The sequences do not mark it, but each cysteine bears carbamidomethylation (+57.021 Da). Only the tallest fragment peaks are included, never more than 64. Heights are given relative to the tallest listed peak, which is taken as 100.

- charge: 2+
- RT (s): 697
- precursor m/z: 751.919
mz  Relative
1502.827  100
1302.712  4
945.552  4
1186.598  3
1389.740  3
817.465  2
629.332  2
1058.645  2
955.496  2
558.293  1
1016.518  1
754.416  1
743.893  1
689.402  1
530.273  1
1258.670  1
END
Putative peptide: LSDELKQAMAVAVK
Probability correct: 0.99
Share of listed intensity explained: 94%
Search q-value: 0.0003
Protein: Histidinol dehydrogenase (hisD, Q8X8T3)
Position in protein: 80-93
Observed mass: 1501.823 Da
Order not shown by the fragments: D3-E4, A8-M9, A10-V11, V13-K14
Peaks accounted for:
  629.332 b12^2
  689.402 y7
  817.465 y8
  945.552 y9
  1016.518 b9
  1058.645 y10
  1186.598 b11
  1302.712 y12
  1389.740 y13
  1502.827 precursor

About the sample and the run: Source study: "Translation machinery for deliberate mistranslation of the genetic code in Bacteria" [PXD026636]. Sample organism: Escherichia coli. The study examines whether an unusual prolyl-tRNA synthetase isoform (ProRSx) and its tRNA (tRNAProA), found mainly in plant-pathogenic Streptomyces, let cells read GCU alanine codons as proline. A GFP-mCherry reporter protein was purified from Escherichia coli and analysed by mass spectrometry to detect Ala→Pro substitutions. Experimental condition: material: affinity-purified GFP-mCherry reporter protein; extract: trypsin and chymotrypsin digest. Digest: trypsin. Note that the instrument was timsTOF Pro.